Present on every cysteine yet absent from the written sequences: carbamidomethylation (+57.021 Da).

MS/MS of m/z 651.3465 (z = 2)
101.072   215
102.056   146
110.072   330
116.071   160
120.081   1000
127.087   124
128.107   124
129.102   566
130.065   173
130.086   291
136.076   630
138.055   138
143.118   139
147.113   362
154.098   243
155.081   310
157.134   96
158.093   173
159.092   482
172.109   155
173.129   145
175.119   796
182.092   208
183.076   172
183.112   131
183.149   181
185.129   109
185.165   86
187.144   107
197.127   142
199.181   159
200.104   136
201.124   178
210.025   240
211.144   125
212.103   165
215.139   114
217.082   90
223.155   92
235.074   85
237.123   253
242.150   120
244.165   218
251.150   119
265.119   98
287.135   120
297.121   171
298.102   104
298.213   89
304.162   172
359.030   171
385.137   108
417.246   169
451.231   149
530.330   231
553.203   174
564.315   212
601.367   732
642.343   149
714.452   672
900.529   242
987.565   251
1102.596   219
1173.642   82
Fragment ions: 175.119: y1 | 304.162: y2 | 417.246: y3 | 530.330: y4 | 601.367: y5 | 714.452: y6 | 900.529: y7 | 987.565: y8 | 1102.596: y9 | 200.104: b2 | 158.093: y1-NH3 | 182.092: b2-H2O | 183.076: b2-NH3 | 297.121: b3-H2O | 298.102: b3-NH3 | 385.137: b4-NH3 | 101.072: a1 | 172.109: a2 | 287.135: a3 | 642.343: parent-H2O++ | 157.134: int(LA-CO) | 185.129: int(LA) | 298.213: int(LAL) | 102.056: imm E | 159.092: imm W
Shortlist:
1. QADSWLALIER	secure
Modified residues: none | Formula: C58H92N16O18 | Mass error: +0.7 ppm | Matched intensity: 43% | Protein match: RING finger protein 148 (RNF148, Q8N7C7) | Position in protein: 97-107 | Order taken from the database: Q1-A2

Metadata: Sample species: Homo sapiens. Sample conditions: material: ejaculated spermatozoa. Proteolysis: trypsin. Acquired with HCD fragmentation.